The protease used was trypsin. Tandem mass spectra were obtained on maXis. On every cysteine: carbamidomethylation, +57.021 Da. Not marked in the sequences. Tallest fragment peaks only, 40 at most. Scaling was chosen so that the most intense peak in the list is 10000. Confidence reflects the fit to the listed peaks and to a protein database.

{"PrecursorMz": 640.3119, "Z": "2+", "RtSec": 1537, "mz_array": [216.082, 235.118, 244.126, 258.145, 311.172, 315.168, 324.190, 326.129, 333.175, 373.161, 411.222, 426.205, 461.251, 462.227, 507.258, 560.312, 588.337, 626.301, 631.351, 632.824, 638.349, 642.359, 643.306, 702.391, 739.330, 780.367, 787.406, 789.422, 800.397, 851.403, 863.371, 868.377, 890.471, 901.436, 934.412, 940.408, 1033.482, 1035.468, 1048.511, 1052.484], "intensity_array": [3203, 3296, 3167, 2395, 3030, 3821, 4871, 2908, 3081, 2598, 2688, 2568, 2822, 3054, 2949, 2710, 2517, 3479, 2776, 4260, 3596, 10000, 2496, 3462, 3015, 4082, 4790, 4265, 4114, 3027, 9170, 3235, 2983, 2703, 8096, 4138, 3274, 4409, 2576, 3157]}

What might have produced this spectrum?
QVLAENYEEGK [0.99]

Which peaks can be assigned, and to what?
{"b3-NH3+": 324.190, "y9-NH3+": 1035.468, "b7-H2O+": 800.397, "y3-H2O+": 315.168, "y7+": 868.377, "y9+": 1052.484, "y3+": 333.175, "y4+": 462.227, "y6+": 739.330}

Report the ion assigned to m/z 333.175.
Ion: y3+. m/z: 333.175. Corresponds to the last 3 residues (EGK), charge 1+.